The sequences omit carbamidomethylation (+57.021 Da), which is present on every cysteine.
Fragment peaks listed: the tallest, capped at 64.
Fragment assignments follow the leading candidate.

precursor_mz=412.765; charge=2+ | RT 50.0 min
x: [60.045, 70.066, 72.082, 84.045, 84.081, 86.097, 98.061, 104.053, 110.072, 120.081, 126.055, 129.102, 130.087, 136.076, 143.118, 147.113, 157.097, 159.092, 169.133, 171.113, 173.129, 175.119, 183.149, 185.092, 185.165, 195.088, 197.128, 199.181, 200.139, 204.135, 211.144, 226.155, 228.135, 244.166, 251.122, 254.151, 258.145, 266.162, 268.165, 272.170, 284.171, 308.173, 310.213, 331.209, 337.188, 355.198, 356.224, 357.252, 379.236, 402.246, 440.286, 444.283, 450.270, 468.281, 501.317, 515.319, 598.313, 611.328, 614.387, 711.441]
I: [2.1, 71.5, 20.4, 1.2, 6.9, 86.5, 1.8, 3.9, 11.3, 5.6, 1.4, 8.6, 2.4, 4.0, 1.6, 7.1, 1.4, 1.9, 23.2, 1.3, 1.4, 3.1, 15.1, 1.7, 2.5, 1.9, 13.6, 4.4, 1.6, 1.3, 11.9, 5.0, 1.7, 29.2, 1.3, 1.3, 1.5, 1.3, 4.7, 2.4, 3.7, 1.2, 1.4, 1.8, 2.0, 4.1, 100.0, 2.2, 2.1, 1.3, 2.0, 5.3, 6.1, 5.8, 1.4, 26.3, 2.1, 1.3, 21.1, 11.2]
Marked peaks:
- 147.11: y1 +K
- 244.17: y2 +P
- 357.25: y3 +L
- 444.28: y4 +S
- 515.32: y5 +A
- 614.39: y6 +V
- 711.44: y7 +P
- 356.22: y7^2
- 211.14: b2 +LP
- 310.21: b3 +V
- 468.28: b5 +AS
- 129.10: y1-H2O
- 130.09: y1-NH3
- 226.16: y2-H2O
- 450.27: b5-H2O
- 183.15: a2
- 440.29: a5
- 143.12: internal VA-CO
- 169.13: internal PV-CO
- 171.11: internal VA
- 197.13: internal PV
- 258.15: internal VAS
- 268.17: internal PVA
- 355.20: internal PVAS
- 60.05: imm S
- 70.07: imm P
- 72.08: imm V
- 84.08: imm K-NH3
- 86.10: imm L/I
Leading candidate: LPVASLPK (confidence 99%)
PTMs: none; Formula: C39H69N9O10; Monoisotopic mass: 823.5167 Da; Precursor neutral mass: 823.515 Da; Residues whose order the peaks leave open: none

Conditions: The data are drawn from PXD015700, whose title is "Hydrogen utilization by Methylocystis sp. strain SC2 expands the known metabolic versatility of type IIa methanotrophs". The sample was prepared from Methylocystis hydrogenophila. The sample: strain: SC2; material: cells. Digestion of the proteins employed trypsin. Acquisition was done on Q Exactive.